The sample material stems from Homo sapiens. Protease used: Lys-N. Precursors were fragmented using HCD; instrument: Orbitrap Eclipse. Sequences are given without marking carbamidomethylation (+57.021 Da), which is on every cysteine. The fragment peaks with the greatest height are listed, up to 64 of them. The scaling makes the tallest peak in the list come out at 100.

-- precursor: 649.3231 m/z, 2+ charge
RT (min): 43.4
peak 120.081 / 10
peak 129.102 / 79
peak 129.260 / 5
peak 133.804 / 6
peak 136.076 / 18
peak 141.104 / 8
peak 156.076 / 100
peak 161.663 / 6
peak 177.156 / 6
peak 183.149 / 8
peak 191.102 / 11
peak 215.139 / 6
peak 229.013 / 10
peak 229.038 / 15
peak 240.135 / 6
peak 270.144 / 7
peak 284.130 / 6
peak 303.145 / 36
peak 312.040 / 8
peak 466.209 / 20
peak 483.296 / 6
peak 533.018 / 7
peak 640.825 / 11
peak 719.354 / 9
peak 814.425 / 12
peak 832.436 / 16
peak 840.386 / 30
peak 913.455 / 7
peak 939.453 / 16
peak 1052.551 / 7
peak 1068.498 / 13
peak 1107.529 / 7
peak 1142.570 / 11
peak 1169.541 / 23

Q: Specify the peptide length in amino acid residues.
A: 11 amino acid residues.

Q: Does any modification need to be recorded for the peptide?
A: Nope.

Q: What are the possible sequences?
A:
#1 KTEVSSSIYFH (confident)

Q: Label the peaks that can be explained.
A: 156.08 y1, 303.15 y2, 466.21 y3, 840.39 y7, 939.45 y8, 1068.50 y9, 1169.54 y10, 719.35 b7, 832.44 b8, 1142.57 b10, 814.43 b8-H2O, 120.08 imm F, 136.08 imm Y

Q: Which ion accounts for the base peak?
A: That peak, m/z 156.076, is y1: the last residue (H), charge 1+.

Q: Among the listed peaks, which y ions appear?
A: y1, y2, y3, y7, y8, y9 and y10.

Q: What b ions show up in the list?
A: b7, b8 and b10.